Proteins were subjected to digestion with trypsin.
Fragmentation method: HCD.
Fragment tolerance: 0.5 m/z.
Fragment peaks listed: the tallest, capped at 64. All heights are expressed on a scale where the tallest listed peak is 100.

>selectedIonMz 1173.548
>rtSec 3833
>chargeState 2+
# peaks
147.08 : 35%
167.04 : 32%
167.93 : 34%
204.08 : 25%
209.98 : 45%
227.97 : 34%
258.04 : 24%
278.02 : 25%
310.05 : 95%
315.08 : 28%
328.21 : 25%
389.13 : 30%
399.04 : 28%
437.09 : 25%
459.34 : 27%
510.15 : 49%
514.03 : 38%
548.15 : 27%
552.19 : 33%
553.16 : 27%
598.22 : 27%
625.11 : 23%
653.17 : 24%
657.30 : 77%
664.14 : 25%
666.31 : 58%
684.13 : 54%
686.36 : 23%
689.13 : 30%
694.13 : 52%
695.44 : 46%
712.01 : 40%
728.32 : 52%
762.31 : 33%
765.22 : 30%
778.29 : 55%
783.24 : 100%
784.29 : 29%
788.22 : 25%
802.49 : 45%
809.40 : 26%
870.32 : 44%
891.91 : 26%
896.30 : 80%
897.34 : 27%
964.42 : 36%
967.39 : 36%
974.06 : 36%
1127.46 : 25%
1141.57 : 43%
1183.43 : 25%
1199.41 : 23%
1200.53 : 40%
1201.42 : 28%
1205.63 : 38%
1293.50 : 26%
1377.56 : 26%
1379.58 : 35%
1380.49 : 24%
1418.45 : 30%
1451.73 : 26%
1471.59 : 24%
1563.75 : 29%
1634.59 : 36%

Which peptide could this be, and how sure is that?
GTSVDDHALASSNTDFAFSLYK
ID confidence: 99%
Close rivals: n/a

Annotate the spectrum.
  783.24 b8
  310.05 y2
  896.30 b9
  657.30 y5
  694.13 b7-H2O
  728.32 y6
  510.15 y4
  1141.57 b12
  1205.63 y10
  967.39 b10
  1634.59 y15
  147.08 y1
  1379.58 y12
  227.97 b3-H2O
  765.22 b8-H2O
  1563.75 y14
  784.29 b8 iso1
  897.34 b9 iso1
  1380.49 y12 iso1
  1471.59 b15